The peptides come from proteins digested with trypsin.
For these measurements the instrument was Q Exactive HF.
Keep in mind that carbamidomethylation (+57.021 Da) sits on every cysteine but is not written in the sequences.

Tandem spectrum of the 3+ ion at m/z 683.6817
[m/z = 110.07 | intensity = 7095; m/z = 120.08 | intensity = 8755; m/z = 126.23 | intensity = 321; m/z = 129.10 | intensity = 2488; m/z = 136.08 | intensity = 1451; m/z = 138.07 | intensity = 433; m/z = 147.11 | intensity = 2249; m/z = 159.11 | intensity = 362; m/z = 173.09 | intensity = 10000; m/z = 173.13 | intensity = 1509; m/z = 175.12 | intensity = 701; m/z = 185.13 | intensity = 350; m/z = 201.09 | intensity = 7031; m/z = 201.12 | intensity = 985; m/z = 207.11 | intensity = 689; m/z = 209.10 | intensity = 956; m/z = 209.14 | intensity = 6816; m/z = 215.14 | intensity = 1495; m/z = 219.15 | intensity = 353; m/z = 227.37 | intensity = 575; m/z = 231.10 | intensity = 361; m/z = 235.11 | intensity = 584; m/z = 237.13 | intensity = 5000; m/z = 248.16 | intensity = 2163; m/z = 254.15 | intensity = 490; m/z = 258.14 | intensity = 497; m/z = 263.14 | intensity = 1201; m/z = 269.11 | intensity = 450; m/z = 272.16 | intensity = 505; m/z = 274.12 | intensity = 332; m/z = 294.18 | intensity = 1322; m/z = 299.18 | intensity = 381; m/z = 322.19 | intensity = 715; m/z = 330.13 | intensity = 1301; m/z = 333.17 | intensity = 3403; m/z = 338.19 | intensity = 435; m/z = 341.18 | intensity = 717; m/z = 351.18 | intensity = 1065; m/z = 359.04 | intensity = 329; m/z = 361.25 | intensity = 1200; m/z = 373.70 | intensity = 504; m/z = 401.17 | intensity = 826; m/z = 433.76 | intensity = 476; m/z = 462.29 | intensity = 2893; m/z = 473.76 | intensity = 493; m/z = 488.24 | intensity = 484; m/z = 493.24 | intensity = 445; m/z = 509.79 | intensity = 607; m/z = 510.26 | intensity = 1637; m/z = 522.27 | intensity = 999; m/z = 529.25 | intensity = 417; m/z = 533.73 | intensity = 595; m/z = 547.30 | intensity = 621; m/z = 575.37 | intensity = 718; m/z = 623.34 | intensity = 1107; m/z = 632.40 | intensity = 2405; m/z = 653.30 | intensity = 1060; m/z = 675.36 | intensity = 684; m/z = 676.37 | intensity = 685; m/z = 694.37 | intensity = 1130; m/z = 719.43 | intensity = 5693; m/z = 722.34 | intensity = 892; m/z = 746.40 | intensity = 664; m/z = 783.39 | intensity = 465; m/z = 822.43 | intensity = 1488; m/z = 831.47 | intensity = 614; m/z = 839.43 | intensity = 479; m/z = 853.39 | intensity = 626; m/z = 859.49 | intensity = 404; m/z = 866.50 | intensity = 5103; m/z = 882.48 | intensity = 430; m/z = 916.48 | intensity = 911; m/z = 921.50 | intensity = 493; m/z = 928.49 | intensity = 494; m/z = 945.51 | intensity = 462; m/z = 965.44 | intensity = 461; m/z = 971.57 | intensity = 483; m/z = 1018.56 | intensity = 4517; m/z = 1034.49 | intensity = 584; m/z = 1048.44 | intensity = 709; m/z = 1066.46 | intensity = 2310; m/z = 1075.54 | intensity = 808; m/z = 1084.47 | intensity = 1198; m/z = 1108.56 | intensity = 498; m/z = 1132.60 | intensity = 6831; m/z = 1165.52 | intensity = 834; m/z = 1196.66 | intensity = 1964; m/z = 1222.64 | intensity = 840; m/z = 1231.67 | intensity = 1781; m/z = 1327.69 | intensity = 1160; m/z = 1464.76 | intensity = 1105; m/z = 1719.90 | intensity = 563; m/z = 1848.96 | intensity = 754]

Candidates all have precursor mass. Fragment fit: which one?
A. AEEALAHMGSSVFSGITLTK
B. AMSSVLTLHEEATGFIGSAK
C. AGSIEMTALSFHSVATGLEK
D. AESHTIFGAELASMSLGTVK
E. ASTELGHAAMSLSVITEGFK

The answer is AEEALAHMGSSVFSGITLTK, option A. Counting the matched b and y ions gives 20 for A, 1 for B, 2 for C, 4 for D and 3 for E.

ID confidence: 99%
Assignments: 110.07 imm H, 120.08 imm F, 129.10 y1-H2O, 147.11 y1, 173.09 a2, 185.13 int AL, 201.09 b2, 207.11 int FS-CO, 209.10 int AH, 215.14 int IT, 235.11 int FS, 248.16 y2, 258.14 int SGI, 269.11 int HM, 322.19 int LAH, 330.13 b3, 361.25 y3, 401.17 b4, 433.76 y8 2+, 462.29 y4, 533.73 b11-H2O 2+, 575.37 y5, 632.40 y6, 719.43 y7, 722.34 b7, 853.39 b8, 866.50 y8, 916.48 y18-NH3 2+, 1066.46 b11-H2O, 1084.47 b11, 1165.52 b12-H2O, 1196.66 y12, 1327.69 y13, 1464.76 y14, 1719.90 y17, 1848.96 y18